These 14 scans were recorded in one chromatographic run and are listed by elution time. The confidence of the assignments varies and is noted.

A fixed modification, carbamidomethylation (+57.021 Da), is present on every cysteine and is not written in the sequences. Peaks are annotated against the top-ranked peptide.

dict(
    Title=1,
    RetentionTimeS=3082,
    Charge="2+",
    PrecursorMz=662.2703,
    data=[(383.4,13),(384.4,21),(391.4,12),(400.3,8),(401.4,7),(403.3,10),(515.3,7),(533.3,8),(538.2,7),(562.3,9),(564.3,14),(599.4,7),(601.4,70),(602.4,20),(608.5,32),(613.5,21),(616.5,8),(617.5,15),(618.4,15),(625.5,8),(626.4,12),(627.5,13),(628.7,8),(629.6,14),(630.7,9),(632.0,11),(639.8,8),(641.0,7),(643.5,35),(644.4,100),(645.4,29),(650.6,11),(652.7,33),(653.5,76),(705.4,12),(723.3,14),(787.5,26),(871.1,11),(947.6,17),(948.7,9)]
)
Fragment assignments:
y(3) 391.4
y(5) 601.4
y(7) 787.5
y(8) 947.6
b(6) 723.3
b(6)-H2O 705.4
precursor-H2O++ 653.5
y(5) 13C 602.4
y(8) 13C 948.7
Candidate peptides:
1. CN(deam)TCGEPITDR [0.60]
Neutral mass: 1322.526 Da

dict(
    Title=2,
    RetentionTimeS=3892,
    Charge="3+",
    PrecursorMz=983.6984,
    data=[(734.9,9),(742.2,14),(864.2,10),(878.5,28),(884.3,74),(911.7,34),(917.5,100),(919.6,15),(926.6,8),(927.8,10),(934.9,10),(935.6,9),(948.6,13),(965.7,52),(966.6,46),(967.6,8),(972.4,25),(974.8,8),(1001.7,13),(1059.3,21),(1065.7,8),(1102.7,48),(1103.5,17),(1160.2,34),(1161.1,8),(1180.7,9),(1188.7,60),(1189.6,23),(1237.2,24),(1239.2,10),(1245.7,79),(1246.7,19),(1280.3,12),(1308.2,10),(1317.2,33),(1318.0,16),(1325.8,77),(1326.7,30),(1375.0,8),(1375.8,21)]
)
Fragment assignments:
y(12)++ 734.9
y(14)++ 864.2
y(16)++ 1001.7
y(17)++ 1059.3
y(18)++ 1102.7
y(19)++ 1160.2
y(20)++ 1188.7
y(21)++ 1245.7
y(22)++ 1325.8
y(22)+++ 884.3
y(23)++ 1375.0
b(22)++ 1280.3
Candidate peptides:
1. SLVCNGDSDCDED(me)SADEDRCEDSER [0.10]
2. SLVCNGDSDCDEDSADEDRCED(me)SER [0.10]
3. SLVCNGDSDCDE(me)DSADEDRCEDSER [0.10]
4. SLVCNGDSDCDEDSADED(me)RCEDSER [0.10]
Too few site-determining ions to place the modification firmly.
Neutral mass: 2948.073 Da

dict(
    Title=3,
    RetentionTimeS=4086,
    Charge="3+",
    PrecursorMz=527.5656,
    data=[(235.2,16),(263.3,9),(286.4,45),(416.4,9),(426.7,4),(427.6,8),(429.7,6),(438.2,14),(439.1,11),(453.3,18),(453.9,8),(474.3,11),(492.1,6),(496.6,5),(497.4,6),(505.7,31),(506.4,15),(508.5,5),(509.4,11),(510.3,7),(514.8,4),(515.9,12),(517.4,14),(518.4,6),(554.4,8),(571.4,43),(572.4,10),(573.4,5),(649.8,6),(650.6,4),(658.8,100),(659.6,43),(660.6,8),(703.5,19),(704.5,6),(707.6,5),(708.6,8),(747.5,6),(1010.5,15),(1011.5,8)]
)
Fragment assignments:
y(4) 474.3
y(5) 571.4
y(5)++ 286.4
b(5) 707.6
b(7) 1010.5
b(7)++ 505.7
y(5) 13C 572.4
b(7) 13C 1011.5
Candidate peptides:
1. KYWNDCE(me)PPDSR [0.15]
2. KYWND(me)CEPPDSR [0.10]
3. K(me)YWNDCEPPDSR [0.10]
Too few site-determining ions to place the modification firmly.
Neutral mass: 1579.675 Da

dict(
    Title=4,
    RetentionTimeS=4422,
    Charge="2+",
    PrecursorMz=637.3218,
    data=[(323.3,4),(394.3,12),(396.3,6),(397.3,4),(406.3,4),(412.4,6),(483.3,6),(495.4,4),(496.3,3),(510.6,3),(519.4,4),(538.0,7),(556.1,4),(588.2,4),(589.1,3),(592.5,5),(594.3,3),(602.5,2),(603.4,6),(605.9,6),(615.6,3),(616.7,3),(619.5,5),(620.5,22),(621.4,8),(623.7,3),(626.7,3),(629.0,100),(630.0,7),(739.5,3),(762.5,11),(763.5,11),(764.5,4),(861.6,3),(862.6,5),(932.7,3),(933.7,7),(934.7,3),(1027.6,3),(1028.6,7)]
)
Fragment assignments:
y(3) 406.3
y(4) 519.4
y(6) 762.5
y(7) 861.6
b(9) 1028.6
b(4)-NH3 396.3
b(5)-NH3 495.4
Candidate peptides:
1. QNVAVNELCGR(me) [0.70]
2. QNVAVNE(me)LCGR [0.15]
Too few site-determining ions to place the modification firmly.
Neutral mass: 1272.629 Da

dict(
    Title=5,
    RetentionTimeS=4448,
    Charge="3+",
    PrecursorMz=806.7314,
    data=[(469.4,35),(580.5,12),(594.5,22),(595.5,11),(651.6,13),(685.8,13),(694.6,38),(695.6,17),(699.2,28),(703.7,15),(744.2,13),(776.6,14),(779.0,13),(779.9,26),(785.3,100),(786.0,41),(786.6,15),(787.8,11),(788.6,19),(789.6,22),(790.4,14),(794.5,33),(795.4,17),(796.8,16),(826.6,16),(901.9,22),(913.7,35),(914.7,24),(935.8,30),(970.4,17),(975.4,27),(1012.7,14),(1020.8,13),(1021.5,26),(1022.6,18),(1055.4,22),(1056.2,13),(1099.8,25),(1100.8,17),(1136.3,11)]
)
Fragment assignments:
y(4) 469.4
y(7) 826.6
y(8) 913.7
y(9) 1012.7
y(10) 1099.8
y(13)++ 699.2
y(18)++ 970.4
y(19)++ 1020.8
b(9) 1021.5
b(13)++ 703.7
b(18)++ 975.4
b(21)++ 1136.3
y(5)-NH3 580.5
b(11)-H2O++ 594.5
b(13)-H2O++ 694.6
y(8) 13C 914.7
b(9) 13C 1022.6
y(10) 13C 1100.8
Candidate peptides:
1. M(ox)ETTHSFGNPSISVSTQQPPKK via the M+1 peak [0.40]
2. M(ox)ETTHSFGN(deam)PSISVSTQQPPKK [0.35]
The extra dalton could be deamidation or an isotope peak.
Neutral mass: 2417.172 Da (M+1 peak)

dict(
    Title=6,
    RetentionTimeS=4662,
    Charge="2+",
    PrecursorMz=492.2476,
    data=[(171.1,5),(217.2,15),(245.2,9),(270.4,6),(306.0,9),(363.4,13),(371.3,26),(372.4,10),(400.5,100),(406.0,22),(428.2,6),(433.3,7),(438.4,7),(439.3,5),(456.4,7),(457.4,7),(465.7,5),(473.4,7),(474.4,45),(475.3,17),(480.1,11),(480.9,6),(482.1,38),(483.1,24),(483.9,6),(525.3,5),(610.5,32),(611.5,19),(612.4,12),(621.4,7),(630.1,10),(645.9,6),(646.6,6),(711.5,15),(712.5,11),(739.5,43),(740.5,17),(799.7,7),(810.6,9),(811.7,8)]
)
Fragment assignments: -
Candidate peptides: no reliable match
Neutral mass: 982.481 Da

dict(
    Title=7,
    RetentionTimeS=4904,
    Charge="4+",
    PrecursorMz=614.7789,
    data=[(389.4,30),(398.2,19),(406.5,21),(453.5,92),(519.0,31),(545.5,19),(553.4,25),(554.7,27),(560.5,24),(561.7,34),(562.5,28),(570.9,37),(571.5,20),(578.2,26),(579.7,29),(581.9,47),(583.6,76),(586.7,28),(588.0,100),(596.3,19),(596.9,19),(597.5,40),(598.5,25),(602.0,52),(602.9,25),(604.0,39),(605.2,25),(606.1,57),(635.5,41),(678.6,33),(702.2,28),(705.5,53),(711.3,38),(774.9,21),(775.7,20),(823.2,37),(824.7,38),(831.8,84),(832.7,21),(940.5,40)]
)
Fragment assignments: -
Candidate peptides: no confident match
Neutral mass: 2455.086 Da

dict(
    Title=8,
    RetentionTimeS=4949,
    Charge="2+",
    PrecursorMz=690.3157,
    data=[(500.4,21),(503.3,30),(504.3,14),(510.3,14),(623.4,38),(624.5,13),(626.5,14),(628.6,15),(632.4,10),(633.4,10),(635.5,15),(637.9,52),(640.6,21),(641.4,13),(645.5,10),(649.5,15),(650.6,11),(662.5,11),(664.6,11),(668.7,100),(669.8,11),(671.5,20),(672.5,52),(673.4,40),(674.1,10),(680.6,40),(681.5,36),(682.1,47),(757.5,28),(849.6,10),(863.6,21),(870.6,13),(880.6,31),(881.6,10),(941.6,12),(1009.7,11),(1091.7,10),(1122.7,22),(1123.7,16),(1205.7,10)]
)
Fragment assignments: -
Candidate peptides: no peptide assigned
Neutral mass: 1378.617 Da

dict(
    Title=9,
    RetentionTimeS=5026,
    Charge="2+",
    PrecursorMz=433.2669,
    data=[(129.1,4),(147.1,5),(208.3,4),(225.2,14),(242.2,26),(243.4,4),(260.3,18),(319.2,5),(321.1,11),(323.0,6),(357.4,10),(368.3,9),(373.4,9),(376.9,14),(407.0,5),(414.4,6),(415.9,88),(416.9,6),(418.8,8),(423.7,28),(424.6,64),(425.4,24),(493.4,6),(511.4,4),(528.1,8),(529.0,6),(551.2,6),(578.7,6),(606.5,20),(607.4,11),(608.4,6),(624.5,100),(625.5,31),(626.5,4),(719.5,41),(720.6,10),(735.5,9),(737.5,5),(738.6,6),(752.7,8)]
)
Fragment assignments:
y(1) 147.1
y(2) 260.3
y(3) 373.4
y(5) 624.5
y(6) 737.5
b(2) 242.2
b(5) 606.5
b(6) 719.5
y(1)-H2O 129.1
b(2)-NH3 225.2
precursor-H2O++ 424.6
y(5) 13C 625.5
Candidate peptides:
1. QLNHLLK [0.75]
2. KARSYIK [0.15]
Another sequence also explains some of the peaks.
Neutral mass: 864.519 Da

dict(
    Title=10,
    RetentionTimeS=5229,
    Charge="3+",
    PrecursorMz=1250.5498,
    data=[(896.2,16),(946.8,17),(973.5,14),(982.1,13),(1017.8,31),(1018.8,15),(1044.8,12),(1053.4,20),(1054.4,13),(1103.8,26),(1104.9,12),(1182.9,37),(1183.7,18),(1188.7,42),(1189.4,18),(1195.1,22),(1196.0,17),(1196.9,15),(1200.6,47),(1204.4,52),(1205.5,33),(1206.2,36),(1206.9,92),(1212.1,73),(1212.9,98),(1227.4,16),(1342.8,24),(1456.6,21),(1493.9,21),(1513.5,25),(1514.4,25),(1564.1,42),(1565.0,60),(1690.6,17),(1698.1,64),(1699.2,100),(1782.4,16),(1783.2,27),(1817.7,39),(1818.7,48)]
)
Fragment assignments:
y(14) 1342.8
y(15) 1456.6
y(36)++ 1783.2
y(37)++ 1818.7
b(18)++ 946.8
b(20)++ 1017.8
b(22)++ 1103.8
b(24)++ 1204.4
b(30)++ 1513.5
b(31)++ 1564.1
b(34)++ 1698.1
b(36)++ 1782.4
b(37)++ 1817.7
y(13)-H2O 1227.4
b(19)-H2O++ 973.5
b(21)++ or y(11)-H2O 1053.4
Candidate peptides:
1. NAGN(deam)AEDPHTETQQPEATAAATSNPSSMTDTPGNPAAP [0.45]
2. NAGNAEDPHTETQ(deam)QPEATAAATSNPSSMTDTPGNPAAP [0.15]
3. NAGNAEDPHTETQQ(deam)PEATAAATSNPSSMTDTPGNPAAP [0.15]
Too few site-determining ions to place the modification firmly.
Neutral mass: 3748.628 Da

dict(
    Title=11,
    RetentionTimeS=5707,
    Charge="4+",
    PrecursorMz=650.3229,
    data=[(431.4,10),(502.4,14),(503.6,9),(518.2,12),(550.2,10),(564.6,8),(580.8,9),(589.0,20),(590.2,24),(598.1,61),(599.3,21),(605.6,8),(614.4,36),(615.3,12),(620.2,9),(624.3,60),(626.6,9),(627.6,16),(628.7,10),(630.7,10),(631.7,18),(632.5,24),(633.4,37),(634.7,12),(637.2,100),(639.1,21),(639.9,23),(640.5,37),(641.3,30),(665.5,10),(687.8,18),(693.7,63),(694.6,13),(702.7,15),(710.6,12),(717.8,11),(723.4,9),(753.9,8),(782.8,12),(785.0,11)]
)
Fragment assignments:
y(3) 431.4
y(4) 502.4
y(5) 665.5
y(10)++ 598.1
y(12)++ 710.6
y(13)++ 753.9
b(15)++ 702.7
Candidate peptides:
1. LGHPEALSAGTGSPQPPSFTYAQQR via the M+1 peak [0.35]
2. LGHPEALSAGTGSPQ(deam)PPSFTYAQQR [0.10]
The extra dalton could be deamidation or an isotope peak.
Neutral mass: 2597.262 Da (M+1 peak)

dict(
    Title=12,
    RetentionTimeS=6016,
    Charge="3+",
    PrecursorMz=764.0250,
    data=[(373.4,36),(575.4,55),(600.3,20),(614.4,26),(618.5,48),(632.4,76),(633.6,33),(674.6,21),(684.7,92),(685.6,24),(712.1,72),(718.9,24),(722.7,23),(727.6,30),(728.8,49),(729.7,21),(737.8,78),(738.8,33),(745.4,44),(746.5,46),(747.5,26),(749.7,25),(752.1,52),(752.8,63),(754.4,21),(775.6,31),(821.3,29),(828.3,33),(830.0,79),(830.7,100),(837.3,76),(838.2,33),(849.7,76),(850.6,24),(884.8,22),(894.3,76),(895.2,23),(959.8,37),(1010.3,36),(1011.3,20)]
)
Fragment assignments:
y(3) 373.4
y(5) 575.4
y(6) 674.6
y(7) 775.6
y(15)++ 830.0
b(5) 632.4
b(7) 828.3
b(16)++ 894.3
b(17)++ 959.8
y(15)-H2O++ 821.3
b(13)-H2O++ 749.7
b(5)-H2O or y(11)-H2O++ 614.4
y(18)++ or b(18)++ 1010.3
b(5) 13C 633.6
Candidate peptides:
1. QE(me)CSIPVCGQDQVTVAMTPR [0.25]
2. QECSIPVCGQD(me)QVTVAMTPR [0.10]
Too few site-determining ions to place the modification firmly.
Neutral mass: 2289.053 Da

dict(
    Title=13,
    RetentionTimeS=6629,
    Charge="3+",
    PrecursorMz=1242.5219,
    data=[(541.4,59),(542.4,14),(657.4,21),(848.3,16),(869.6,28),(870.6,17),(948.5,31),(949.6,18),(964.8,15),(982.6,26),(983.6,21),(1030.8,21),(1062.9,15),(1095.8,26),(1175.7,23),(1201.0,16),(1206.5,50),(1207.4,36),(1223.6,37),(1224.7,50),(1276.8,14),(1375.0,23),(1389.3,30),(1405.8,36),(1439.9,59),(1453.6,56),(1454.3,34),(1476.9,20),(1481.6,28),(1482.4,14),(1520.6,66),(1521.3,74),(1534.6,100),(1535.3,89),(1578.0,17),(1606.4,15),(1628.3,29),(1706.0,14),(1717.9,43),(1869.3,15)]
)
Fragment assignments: -
Candidate peptides: unassigned
Neutral mass: 3724.544 Da

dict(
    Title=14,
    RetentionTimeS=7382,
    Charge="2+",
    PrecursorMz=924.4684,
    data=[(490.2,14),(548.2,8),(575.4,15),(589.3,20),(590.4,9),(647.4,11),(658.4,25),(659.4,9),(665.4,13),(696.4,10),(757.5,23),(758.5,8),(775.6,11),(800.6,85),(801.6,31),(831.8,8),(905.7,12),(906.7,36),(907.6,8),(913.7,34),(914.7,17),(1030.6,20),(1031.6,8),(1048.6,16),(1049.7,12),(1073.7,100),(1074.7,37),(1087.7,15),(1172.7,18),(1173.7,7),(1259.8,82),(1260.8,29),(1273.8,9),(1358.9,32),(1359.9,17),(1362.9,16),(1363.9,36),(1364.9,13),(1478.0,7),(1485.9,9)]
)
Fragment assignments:
y(5) 590.4
y(7) 800.6
y(8) 913.7
y(9) 1073.7
y(10) 1172.7
y(11) 1259.8
y(12) 1358.9
b(4) 490.2
b(5) 589.3
b(7) 775.6
b(9) 1048.6
b(13) 1485.9
b(6)-H2O 658.4
b(7)-H2O 757.5
b(9)-H2O 1030.6
b(6)-H2O 13C 659.4
y(7) 13C 801.6
y(8) 13C 914.7
b(9) 13C 1049.7
y(9) 13C 1074.7
y(10) 13C 1173.7
y(11) 13C 1260.8
y(12) 13C 1359.9
Candidate peptides:
1. SCE(me)VVSVCLPLNLDTK [0.85]
Calculated mass: 1846.9169 Da
Intensity explained: 74%
Bonds covered: 8 of 15
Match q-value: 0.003
Neutral mass: 1846.922 Da

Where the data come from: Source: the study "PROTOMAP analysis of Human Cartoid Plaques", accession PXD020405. Organism(s): Homo sapiens. 100 µg protein extract separated on 10% SDS-PAGE; each lane cut into 22 bands, in-gel trypsin digestion; label-free LC-MS/MS on LTQ or LTQ Orbitrap Velos. Conditions of this sample: material: carotid atherosclerotic plaque tissue; clinical group: carotid atherosclerosis; method: SDS-PAGE in-gel tryptic digest, label-free LC-MS/MS; fraction: gel band 7. The digest was prepared with trypsin. Tandem mass spectra were obtained by CID. Fragment masses are of low resolution, good to about 0.5 m/z.